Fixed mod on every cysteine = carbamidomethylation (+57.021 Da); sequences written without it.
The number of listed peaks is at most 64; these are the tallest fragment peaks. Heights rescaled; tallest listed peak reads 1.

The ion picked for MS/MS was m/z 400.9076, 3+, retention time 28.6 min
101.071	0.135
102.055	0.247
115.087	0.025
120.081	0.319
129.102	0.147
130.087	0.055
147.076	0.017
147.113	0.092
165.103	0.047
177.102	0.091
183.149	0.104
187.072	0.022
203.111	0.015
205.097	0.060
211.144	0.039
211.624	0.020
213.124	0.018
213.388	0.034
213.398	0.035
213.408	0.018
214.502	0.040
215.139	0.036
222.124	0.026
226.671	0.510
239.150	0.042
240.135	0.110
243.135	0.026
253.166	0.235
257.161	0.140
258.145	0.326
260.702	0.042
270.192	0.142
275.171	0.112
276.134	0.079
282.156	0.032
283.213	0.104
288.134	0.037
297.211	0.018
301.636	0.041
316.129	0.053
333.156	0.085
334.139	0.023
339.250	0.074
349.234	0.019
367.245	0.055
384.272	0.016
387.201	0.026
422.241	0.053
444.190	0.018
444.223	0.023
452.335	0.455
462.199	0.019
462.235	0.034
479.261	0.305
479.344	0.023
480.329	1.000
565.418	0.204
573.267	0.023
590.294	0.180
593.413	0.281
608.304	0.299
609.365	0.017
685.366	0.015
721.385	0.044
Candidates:
- IRPILEGFQK: 0.99
PTMs: none | Molecular formula: C56H93N15O14 | Error: -1.4 ppm | Explained intensity: 82% | Bond coverage: 8 of 9 | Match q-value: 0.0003 | Species: Xenopus laevis | Neutral mass: 1199.701 Da | Order not shown by the fragments: I1-R2
What each peak is:
  101.071 immonium Q
  102.055 immonium E
  120.081 immonium F
  129.102 y1-H2O
  130.087 y1-NH3
  147.113 y1
  177.102 int(GF-CO)
  183.149 int(PI-CO)
  187.072 int(EG)
  203.111 y3-NH3^2
  205.097 int(GF)
  211.144 int(PI)
  211.624 y3^2
  215.139 int(LE-CO)
  240.135 y4^2
  243.135 int(LE)
  253.166 b2-NH3
  257.161 y2-H2O
  258.145 y2-NH3
  270.192 b2
  275.171 y2
  276.134 int(FQ)
  297.211 b5^2
  316.129 int(EGF-H2O)
  333.156 int(GFQ)
  334.139 int(EGF)
  339.250 a3
  349.234 b3-H2O
  367.245 b3
  422.241 y3
  452.335 a4
  462.199 int(EGFQ)
  462.235 y4-NH3
  479.261 y4
  480.329 b4
  565.418 a5
  590.294 y5-H2O
  593.413 b5
  608.304 y5
  721.385 y6

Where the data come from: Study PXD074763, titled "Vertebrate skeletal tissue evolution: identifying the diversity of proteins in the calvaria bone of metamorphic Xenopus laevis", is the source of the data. The sample was obtained from Xenopus laevis. Conditions of this sample: material: calvaria bone (frontoparietal); time: stage NF60 (metamorphic tadpole). Peptides were produced with trypsin as the protease. The fragmentation method was HCD, and the measurements were made on Q Exactive HF-X.